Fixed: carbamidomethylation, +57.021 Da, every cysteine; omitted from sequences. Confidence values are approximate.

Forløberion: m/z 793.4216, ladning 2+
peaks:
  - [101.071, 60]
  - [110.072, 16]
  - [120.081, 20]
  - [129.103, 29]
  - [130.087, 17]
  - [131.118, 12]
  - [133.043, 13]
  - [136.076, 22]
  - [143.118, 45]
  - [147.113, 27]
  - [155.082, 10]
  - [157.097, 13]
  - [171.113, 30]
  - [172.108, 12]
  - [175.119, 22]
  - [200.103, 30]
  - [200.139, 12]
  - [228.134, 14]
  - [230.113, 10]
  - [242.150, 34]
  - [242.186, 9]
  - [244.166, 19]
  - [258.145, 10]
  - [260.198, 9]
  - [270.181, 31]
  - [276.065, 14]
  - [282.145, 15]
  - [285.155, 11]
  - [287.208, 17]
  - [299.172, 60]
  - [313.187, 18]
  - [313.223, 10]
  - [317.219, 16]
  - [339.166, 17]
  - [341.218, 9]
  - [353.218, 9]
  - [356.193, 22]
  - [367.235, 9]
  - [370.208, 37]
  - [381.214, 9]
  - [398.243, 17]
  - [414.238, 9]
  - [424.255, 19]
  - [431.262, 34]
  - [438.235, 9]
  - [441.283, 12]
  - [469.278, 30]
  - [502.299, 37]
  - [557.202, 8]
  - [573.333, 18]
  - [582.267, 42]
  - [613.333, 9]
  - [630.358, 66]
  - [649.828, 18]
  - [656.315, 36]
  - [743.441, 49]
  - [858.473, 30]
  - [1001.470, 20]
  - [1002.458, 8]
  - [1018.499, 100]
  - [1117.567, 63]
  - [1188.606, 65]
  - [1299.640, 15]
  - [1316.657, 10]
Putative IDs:
1. VGIQAVCDLGAANGIK, 99%
Modified residues: only the fixed ones | Formula: C67H116N20O22S | Calculated mass: 1584.8294 Da | Error: -0.5 ppm | Explained intensity: 75% | Backbone bonds with an ion: 14 of 15 | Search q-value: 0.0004 | Neutral mass: 1584.829 Da
Fragment matches: 101.071 imm(Q); 129.103 a2; 130.087 y1-NH3; 133.043 imm(C(cam)); 143.118 int(GI-CO); 147.113 y1; 157.097 b2; 171.113 int(GI); 172.108 int(QA-CO); 200.103 int(QA); 242.150 int(IQ); 242.186 a3; 260.198 y2; 270.181 b3; 276.065 int(CD); 285.155 int(NGI); 299.172 int(GIQ); 313.187 int(IQA); 317.219 y3; 356.193 int(ANGI); 370.208 int(GIQA); 381.214 b4-NH3; 398.243 b4; 414.238 y4-NH3; 431.262 y4; 441.283 a5; 469.278 b5; 502.299 y5; 573.333 y6; 613.333 y7-NH3; 630.358 y7; 649.828 y13-H2O^2; 743.441 y8; 858.473 y9; 1001.470 y10-NH3; 1018.499 y10; 1117.567 y11; 1188.606 y12; 1299.640 y13-NH3; 1316.657 y13

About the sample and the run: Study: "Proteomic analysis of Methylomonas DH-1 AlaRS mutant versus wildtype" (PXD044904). Taxonomy: Methylomonas sp. Conditions of this sample: strain: DH-1; material: cells; medium: nitrate mineral salts medium with 20% methane. Protease used: trypsin. MS instrument: Q Exactive Plus | fragmentation: HCD.